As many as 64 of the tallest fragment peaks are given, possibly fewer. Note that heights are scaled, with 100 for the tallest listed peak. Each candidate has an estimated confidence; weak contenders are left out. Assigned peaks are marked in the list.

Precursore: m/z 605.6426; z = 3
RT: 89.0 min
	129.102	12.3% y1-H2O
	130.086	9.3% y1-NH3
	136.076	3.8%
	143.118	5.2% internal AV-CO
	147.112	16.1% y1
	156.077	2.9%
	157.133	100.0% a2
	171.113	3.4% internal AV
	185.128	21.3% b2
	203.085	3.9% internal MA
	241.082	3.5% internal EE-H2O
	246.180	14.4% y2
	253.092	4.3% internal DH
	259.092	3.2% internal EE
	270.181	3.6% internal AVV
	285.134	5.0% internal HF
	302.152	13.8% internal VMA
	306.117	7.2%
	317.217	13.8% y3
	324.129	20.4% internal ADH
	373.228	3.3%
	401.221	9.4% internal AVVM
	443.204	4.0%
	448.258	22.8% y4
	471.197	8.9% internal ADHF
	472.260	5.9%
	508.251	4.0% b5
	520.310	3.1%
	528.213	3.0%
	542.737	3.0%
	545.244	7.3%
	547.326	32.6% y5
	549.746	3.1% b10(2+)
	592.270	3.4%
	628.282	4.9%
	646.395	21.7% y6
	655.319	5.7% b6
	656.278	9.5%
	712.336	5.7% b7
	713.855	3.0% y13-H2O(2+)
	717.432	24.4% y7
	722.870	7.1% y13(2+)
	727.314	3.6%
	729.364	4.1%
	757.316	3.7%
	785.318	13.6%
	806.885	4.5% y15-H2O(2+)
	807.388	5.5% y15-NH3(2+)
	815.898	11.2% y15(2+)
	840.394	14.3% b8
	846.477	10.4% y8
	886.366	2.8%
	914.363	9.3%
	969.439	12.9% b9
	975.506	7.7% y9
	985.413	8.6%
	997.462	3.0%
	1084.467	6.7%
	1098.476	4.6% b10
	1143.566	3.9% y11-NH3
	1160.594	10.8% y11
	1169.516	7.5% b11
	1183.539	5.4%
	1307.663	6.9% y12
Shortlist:
  AIADHFGQEEAVVMAVK - 99%
Formula: C80H127N21O25S
Backbone bonds with an ion: 14 of 16
Organism: Bacillus atrophaeus
Observed mass: 1813.906 Da

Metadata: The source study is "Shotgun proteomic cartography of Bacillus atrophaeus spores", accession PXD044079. The biological material was derived from Bacillus atrophaeus ATCC 9372. Recorded for this sample: strain: ATCC 9372; material: spores; extract: SDS-PAGE single band, trypsin digest. The sample was digested using trypsin. What were the spectra measured on? Q Exactive HF.